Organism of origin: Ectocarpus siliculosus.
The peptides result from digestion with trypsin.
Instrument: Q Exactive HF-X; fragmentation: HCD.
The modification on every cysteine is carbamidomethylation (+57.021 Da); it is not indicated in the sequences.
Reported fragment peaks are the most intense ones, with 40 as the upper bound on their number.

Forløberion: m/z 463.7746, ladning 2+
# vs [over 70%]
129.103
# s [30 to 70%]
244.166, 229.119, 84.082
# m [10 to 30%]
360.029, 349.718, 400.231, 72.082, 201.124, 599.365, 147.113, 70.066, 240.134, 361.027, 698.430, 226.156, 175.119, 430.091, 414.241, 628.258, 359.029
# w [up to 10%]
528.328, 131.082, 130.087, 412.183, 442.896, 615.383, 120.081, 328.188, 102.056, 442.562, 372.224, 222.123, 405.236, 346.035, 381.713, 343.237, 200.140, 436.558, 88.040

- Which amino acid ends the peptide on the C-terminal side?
  Arginine (R).

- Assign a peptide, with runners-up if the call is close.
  {"VEVAKPQR": 0.99}

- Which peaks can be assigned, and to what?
  - y1, 175.119
- y3, 400.231
- y4, 528.328
- y5, 599.365
- y6, 698.430
- y6(2+), 349.718
- y7(2+), 414.241
- b2, 229.119
- b3, 328.188
- y7-H2O(2+), 405.236
- a2, 201.124
- P immonium, 70.066
- V immonium, 72.082
- K-NH3 immonium, 84.082
- E immonium, 102.056

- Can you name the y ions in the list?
  y1, y3, y4, y5, y6 and y7.